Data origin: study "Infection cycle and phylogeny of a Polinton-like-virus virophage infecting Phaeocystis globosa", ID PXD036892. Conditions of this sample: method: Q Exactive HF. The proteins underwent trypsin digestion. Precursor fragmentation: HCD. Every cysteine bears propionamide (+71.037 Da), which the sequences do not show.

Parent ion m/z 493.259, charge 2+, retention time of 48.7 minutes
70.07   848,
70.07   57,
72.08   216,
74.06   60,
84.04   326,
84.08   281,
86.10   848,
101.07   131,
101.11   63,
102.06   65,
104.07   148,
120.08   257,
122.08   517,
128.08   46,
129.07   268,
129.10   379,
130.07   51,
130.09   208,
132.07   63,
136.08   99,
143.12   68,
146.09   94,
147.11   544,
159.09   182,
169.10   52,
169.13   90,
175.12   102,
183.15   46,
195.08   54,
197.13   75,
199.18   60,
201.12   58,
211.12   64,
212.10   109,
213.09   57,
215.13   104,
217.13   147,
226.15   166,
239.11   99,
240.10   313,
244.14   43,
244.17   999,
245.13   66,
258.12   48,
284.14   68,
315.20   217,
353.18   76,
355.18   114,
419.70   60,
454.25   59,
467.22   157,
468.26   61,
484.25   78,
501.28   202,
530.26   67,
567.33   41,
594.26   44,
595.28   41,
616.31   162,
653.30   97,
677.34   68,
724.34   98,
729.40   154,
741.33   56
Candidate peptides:
#1 QQLDWAPK (confidence 0.99)
PTMs: none | Bond coverage: 6 of 7 | From protein: NAD-dependent epimerase/dehydratase domain-containing protein (PANT1444_LOCUS6260, A0A7S0EAR5) | Position in protein: 353-360 | Order taken from the database: none
Ions assigned: 70.07: imm. P; 84.04: imm. Q-NH3; 84.08: imm. K-NH3; 86.10: imm. L/I; 101.07: a1; 101.11: imm. K; 129.10: y1-H2O; 130.09: y1-NH3; 147.11: y1; 159.09: imm. W; 169.10: int(AP); 226.15: y2-H2O; 239.11: b2-H2O; 240.10: b2-NH3; 244.17: y2; 258.12: int(WA); 315.20: y3; 353.18: b3-NH3; 355.18: int(WAP); 467.22: b4-H2O; 484.25: precursor-H2O++; 501.28: y4; 616.31: y5; 653.30: b5-H2O; 724.34: b6-H2O; 729.40: y6